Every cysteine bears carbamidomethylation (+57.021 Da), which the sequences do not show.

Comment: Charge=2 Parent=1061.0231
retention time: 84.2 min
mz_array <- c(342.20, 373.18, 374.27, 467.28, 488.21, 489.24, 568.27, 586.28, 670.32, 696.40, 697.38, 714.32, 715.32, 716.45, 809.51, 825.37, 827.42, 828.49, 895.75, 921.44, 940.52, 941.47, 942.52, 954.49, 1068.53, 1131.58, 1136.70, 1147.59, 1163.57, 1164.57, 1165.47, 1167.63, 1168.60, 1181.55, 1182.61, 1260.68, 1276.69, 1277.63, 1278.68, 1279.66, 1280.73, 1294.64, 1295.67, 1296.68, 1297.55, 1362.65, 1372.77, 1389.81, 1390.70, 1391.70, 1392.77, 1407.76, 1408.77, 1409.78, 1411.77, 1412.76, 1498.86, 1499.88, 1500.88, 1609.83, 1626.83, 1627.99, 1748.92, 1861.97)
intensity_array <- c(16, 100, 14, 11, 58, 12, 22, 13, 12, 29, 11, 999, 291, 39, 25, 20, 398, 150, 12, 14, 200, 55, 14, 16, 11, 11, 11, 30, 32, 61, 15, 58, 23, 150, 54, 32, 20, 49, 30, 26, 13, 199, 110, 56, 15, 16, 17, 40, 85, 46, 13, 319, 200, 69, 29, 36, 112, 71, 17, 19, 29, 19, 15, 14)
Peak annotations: 373.18 y3, 488.21 y4, 714.32 y6, 827.42 y7, 940.52 y8, 1167.63 y10, 1411.77 y12, 1498.86 y13, 1626.83 y14, 825.37 b7, 1068.53 b9, 1181.55 b10, 1294.64 b11, 1407.76 b12, 1748.92 b15, 696.40 y6-H2O, 809.51 y7-H2O, 1163.57 b10-H2O, 1164.57 b10-NH3, 1276.69 b11-H2O, 1277.63 b11-NH3, 1389.81 b12-H2O, 1390.70 b12-NH3, 374.27 y3 isotope, 489.24 y4 isotope, 715.32 y6 isotope, 828.49 y7 isotope, 941.47 y8 isotope, 1165.47 b10-NH3 isotope, 1168.60 y10 isotope, 1182.61 b10 isotope, 1295.67 b11 isotope, 1391.70 b12-NH3 isotope, 1408.77 b12 isotope, 1499.88 y13 isotope, 1627.99 y14 isotope
Leading candidate: LFAYQSDENIILPEDPEK, probability 0.99
PTMs: none; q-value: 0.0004; Protein: Small ribosomal subunit protein uS2 (rpsB, Q601Z3); Position in protein: 265-282; Taxon: Mesomycoplasma hyopneumoniae; Order taken from the database: L1-Y4, P13-E14, P16-K18

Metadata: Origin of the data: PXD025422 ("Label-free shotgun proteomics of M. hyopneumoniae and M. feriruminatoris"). Species listed for the study: Mesomycoplasma hyopneumoniae 232 and Mycoplasma feriruminatoris. The sample: strain: 232; material: cells; medium: Hayflick medium without glucose with 0.5% sodium pyruvate; time: 48 h growth. Digested with trypsin. The instrument in this experiment was LTQ Orbitrap Velos; ions were fragmented by CID. The fragment scans are low resolution (about ±0.5 m/z).